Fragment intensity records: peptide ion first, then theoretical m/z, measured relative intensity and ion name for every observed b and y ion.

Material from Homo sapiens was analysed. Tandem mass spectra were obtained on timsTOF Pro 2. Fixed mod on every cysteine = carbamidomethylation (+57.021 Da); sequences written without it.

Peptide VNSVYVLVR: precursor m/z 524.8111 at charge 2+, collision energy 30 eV
Mz 214.12 Int 42 [b2]
Mz 301.15 Int 27 [b3]
Mz 387.27 Int 40 [y3]
Mz 486.34 Int 75 [y4]
Mz 563.28 Int 21 [b5]
Mz 649.40 Int 100 [y5]
Mz 748.47 Int 69 [y6]
Mz 835.50 Int 67 [y7]
Mz 949.55 Int 19 [y8]

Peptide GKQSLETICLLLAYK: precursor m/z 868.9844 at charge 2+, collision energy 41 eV
Mz 310.18 Int 27 [y2]
Mz 314.18 Int 49 [b3]
Mz 381.21 Int 32 [y3]
Mz 494.30 Int 92 [y4]
Mz 514.30 Int 100 [b5]
Mz 720.47 Int 16 [y6]
Mz 744.39 Int 32 [b7]
Mz 880.50 Int 53 [y7]
Mz 993.58 Int 30 [y8]
Mz 1094.63 Int 33 [y9]
Mz 1223.67 Int 52 [y10]
Mz 1336.75 Int 69 [y11]
Mz 1423.79 Int 37 [y12]

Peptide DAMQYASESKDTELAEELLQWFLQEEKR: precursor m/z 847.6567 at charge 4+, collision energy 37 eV
Mz 303.21 Int 64 [y2]
Mz 318.11 Int 49 [b3]
Mz 345.18 Int 58 [y5++]
Mz 401.72 Int 12 [y6++]
Mz 446.17 Int 34 [b4]
Mz 561.30 Int 12 [y4]
Mz 568.30 Int 18 [y8++]
Mz 609.23 Int 67 [b5]
Mz 632.33 Int 26 [y9++]
Mz 664.28 Int 75 [b12++]
Mz 680.27 Int 27 [b6]
Mz 688.87 Int 88 [y10++]
Mz 689.36 Int 51 [y5]
Mz 728.80 Int 14 [b13++]
Mz 785.34 Int 25 [b14++]
Mz 802.44 Int 34 [y6]
Mz 809.93 Int 64 [y12++]
Mz 820.86 Int 15 [b15++]
Mz 874.45 Int 29 [y13++]
Mz 949.51 Int 100 [y7]
Mz 966.51 Int 38 [y15++]
Mz 1135.59 Int 56 [y8]
Mz 1139.07 Int 12 [y18++]
Mz 1226.50 Int 39 [b11]
Mz 1246.64 Int 62 [y20++]
Mz 1263.65 Int 56 [y9]
Mz 1354.67 Int 46 [y22++]
Mz 1376.73 Int 14 [y10]
Mz 1471.72 Int 34 [y24++]

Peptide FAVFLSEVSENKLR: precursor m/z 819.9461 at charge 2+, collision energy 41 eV
Mz 288.20 Int 78 [y2]
Mz 318.18 Int 14 [b3]
Mz 416.30 Int 15 [y3]
Mz 465.25 Int 17 [b4]
Mz 530.34 Int 78 [y4]
Mz 659.38 Int 14 [y5]
Mz 746.42 Int 36 [y6]
Mz 845.48 Int 28 [y7]
Mz 974.53 Int 97 [y8]
Mz 980.51 Int 15 [b9]
Mz 1061.56 Int 68 [y9]
Mz 1174.64 Int 100 [y10]
Mz 1420.78 Int 28 [y12]

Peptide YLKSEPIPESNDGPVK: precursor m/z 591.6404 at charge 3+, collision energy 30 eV
Mz 343.23 Int 30 [y3]
Mz 359.69 Int 57 [b6++]
Mz 400.26 Int 39 [y4]
Mz 405.25 Int 17 [b3]
Mz 471.73 Int 94 [y9++]
Mz 492.28 Int 31 [b4]
Mz 621.32 Int 50 [b5]
Mz 629.33 Int 57 [y6]
Mz 716.36 Int 71 [y7]
Mz 718.38 Int 69 [b6]
Mz 831.46 Int 34 [b7]
Mz 845.40 Int 84 [y8]
Mz 942.45 Int 100 [y9]
Mz 1368.66 Int 31 [y13]

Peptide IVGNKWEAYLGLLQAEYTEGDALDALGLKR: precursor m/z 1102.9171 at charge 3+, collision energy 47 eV
Mz 478.80 Int 41 [y9++]
Mz 512.32 Int 17 [b5]
Mz 586.40 Int 76 [y5]
Mz 616.33 Int 100 [b11++]
Mz 761.40 Int 17 [y14++]
Mz 1061.54 Int 36 [b9]
Mz 1071.62 Int 17 [y10]
Mz 1305.18 Int 20 [y24++]

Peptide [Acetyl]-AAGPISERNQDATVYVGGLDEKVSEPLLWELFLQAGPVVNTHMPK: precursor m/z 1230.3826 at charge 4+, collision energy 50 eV
Mz 511.78 Int 100 [y9++]
Mz 512.26 Int 49 [y4]
Mz 575.81 Int 98 [y11++]
Mz 639.83 Int 52 [y12++]
Mz 668.33 Int 58 [b7]
Mz 677.32 Int 26 [b13++]
Mz 769.91 Int 24 [y14++]
Mz 808.39 Int 63 [b15++]
Mz 826.42 Int 14 [y7]
Mz 826.45 Int 24 [y15++]
Mz 1022.55 Int 11 [y9]
Mz 1079.57 Int 26 [y10]
Mz 1145.62 Int 13 [y20++]
Mz 1278.66 Int 11 [y12]
Mz 1353.64 Int 41 [b13]
Mz 1431.76 Int 15 [y25++]
Mz 1476.75 Int 29 [b28++]
Mz 1615.77 Int 11 [b15]

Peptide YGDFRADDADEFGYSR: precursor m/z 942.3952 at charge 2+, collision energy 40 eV
Mz 482.24 Int 71 [y4]
Mz 629.30 Int 38 [y5]
Mz 758.35 Int 72 [y6]
Mz 825.35 Int 38 [b7]
Mz 940.38 Int 100 [b8]
Mz 944.41 Int 87 [y8]
Mz 1126.44 Int 57 [b10]

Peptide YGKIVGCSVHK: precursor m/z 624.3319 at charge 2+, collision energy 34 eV
Mz 284.17 Int 100 [y2]
Mz 462.27 Int 51 [b4]
Mz 561.34 Int 43 [b5]
Mz 687.32 Int 36 [y6]
Mz 786.39 Int 55 [y7]
Mz 899.48 Int 62 [y8]
Mz 964.49 Int 45 [b9]
Mz 1027.57 Int 51 [y9]

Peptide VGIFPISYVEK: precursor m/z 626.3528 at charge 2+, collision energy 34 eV
Mz 270.18 Int 46 [b3]
Mz 276.16 Int 84 [y2]
Mz 375.22 Int 18 [y3]
Mz 538.29 Int 88 [y4]
Mz 625.32 Int 38 [y5]
Mz 738.40 Int 100 [y6]
Mz 835.46 Int 62 [y7]
Mz 982.52 Int 98 [y8]
Mz 1152.63 Int 38 [y10]